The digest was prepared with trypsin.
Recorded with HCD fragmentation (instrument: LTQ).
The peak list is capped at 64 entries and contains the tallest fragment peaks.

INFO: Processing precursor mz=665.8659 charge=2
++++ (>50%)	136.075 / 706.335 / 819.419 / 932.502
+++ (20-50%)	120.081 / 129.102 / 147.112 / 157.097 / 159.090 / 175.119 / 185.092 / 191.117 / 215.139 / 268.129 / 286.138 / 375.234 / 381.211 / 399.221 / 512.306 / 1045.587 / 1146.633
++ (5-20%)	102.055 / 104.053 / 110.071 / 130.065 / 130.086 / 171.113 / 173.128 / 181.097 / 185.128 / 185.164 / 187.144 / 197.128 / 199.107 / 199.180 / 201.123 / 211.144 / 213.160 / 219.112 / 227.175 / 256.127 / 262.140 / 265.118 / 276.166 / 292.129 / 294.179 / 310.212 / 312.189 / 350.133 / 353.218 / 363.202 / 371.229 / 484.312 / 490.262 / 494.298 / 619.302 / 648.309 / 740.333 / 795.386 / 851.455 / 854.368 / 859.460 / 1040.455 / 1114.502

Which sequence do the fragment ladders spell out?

The precursor is at m/z 665.8659, its charge is 2+, and its neutral mass is 1329.717 Da.

Reading the y ions from the C-terminus, with water plus a proton (19.018) as the start:
y1 175.119: +156.101 = R
y3 375.234: +200.115 = a gap that fits L/I + S, or T + V (order open)
y4 490.262: +115.028 = D
y5 619.302: +129.040 = E
y6 706.335: +87.033 = S
y7 819.419: +113.084 = L/I
y8 932.502: +113.083 = L/I
y9 1045.587: +113.085 = L/I
y10 1146.633: +101.046 = T
Step from the last y ion to MH+: 184.09 = a gap that fits P + S (order open)

b series | from N-terminus | start H+ (1.007):
b2 185.092: +184.085 = a gap that fits P + S (order open)
b3 286.138: +101.046 = T
b4 399.221: +113.083 = L/I
b5 512.306: +113.085 = L/I

These singly charged ions give only part of the sequence: {184.085}TLLLSED{200.115}R. I and L are not distinguished.

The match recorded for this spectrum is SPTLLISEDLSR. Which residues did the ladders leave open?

The gap of 184.085 is SP, calculated 184.085.
The gap of 200.115 is LS, calculated 200.116.
Whole peptide: calculated 1329.714 Da, measured 1329.717.

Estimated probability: 99%
Fragment annotation: y7 = 819.419, y6 = 706.335, y8 = 932.502, b3 = 286.138, b3-H2O = 268.129, b4-H2O = 381.211, b4 = 399.221, b2 = 185.092, a2 = 157.097, internal-TL = 215.139, b5 = 512.306, y9 = 1045.587, y10 = 1146.633, y1 = 175.119, y3 = 375.234, internal-LL-CO = 199.180, internal-LL = 227.175, internal-TL-CO = 187.144, b5-H2O = 494.298, internal-IS = 201.123, internal-PTL-H2O = 294.179, a5 = 484.312, a4 = 371.229, y5 = 619.302, internal-TL-H2O = 197.128, internal-PT = 199.107, y4 = 490.262, immonium E = 102.055, internal-PT-CO = 171.113, internal-PT-H2O = 181.097, internal-PTL = 312.189, internal-IS-CO = 173.128